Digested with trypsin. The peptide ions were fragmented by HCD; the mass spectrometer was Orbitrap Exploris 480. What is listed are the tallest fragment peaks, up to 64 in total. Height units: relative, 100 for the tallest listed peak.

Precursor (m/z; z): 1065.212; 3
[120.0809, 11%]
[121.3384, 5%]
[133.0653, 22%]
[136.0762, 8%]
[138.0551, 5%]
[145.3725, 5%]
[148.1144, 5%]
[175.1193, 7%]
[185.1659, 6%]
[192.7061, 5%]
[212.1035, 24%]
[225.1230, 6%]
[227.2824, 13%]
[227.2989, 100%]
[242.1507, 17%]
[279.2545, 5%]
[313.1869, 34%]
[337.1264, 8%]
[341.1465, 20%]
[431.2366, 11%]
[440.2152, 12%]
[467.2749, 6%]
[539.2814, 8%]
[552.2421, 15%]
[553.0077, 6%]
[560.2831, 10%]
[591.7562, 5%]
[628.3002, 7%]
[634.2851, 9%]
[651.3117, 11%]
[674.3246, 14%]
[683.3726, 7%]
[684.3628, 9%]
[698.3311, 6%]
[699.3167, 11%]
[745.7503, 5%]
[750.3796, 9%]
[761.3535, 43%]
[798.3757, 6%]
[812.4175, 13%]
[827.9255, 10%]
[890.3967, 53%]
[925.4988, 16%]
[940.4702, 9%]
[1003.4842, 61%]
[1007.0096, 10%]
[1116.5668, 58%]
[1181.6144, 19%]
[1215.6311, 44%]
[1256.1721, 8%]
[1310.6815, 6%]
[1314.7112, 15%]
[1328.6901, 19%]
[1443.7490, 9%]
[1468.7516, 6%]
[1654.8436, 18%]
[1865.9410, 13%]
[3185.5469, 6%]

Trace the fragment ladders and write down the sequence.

From precursor m/z 1065.212 and charge 3+, the neutral mass comes to 3192.614 Da.

y ladder as read from the C-terminus, with water plus a proton (19.018) as the base:
y1 175.1193: +156.1015 = R
y3 431.2366: +256.1173 = maybe Q + Q
y4 560.2831: +129.0465 = E
y5 674.3246: +114.0415 = N
y6 761.3535: +87.0289 = S
y7 890.3967: +129.0432 = E
y8 1003.4842: +113.0875 = L/I
y9 1116.5668: +113.0826 = L/I
y10 1215.6311: +99.0643 = V
y11 1314.7112: +99.0801 = V
y12 1443.7490: +129.0378 = E
y14 1654.8436: +211.0946 = possibly N + P (order not shown)
y16 1865.9410: +211.0974 = possibly N + P (order not shown)
The whole peptide (MH+) lies 1327.68 above the last y ion, matching an unresolved gap

The b ions, taken from the N-terminus, build up from a proton (1.007):
b2 242.1507: +241.1434 = possibly L/I + Q (order not shown)
b3 313.1869: +71.0362 = A
b(n) 683.3726: +370.1857 = an unresolved gap
b(n) 812.4175: +129.0449 = E
b(n) 925.4988: +113.0813 = L/I
b(n) 1181.6144: +256.1156 = maybe Q + Q
b(n) 1328.6901: +147.0757 = F

These singly charged ions give only part of the sequence: <241.1434>A<370.1857>EL<256.1156>F<211.0974><211.0946>EVVLLESNE<256.1173>R. Each L may be isoleucine.

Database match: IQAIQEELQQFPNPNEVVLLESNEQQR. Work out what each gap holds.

241.1434 = IQ (calculated 241.143)
370.1857 = IQE (calculated 370.185)
256.1156 = QQ (calculated 256.117)
211.0974 = PN (calculated 211.096)
211.0946 = PN (calculated 211.096)
256.1173 = QQ (calculated 256.117)
Its calculated mass is 3192.605 Da, and the precursor gives 3192.614.

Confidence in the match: 99%
Labelled peaks: 175.1193: y(1), 431.2366: y(3), 560.2831: y(4), 674.3246: y(5), 761.3535: y(6), 890.3967: y(7), 1003.4842: y(8), 1116.5668: y(9), 1215.6311: y(10), 1314.7112: y(11), 1443.7490: y(12), 1654.8436: y(14), 827.9255: y(14)++, 1865.9410: y(16), 1007.0096: y(17)++, 242.1507: b(2), 313.1869: b(3), 683.3726: b(6), 812.4175: b(7), 925.4988: b(8), 1181.6144: b(10), 1328.6901: b(11), 225.1230: b(2)-NH3, 1310.6815: b(11)-H2O, 212.1035: internal PN, 341.1465: internal PNE, 440.2152: internal PNEV, 539.2814: internal PNEVV, 552.2421: internal PNPNE, 651.3117: internal PNPNEV, 120.0809: imm F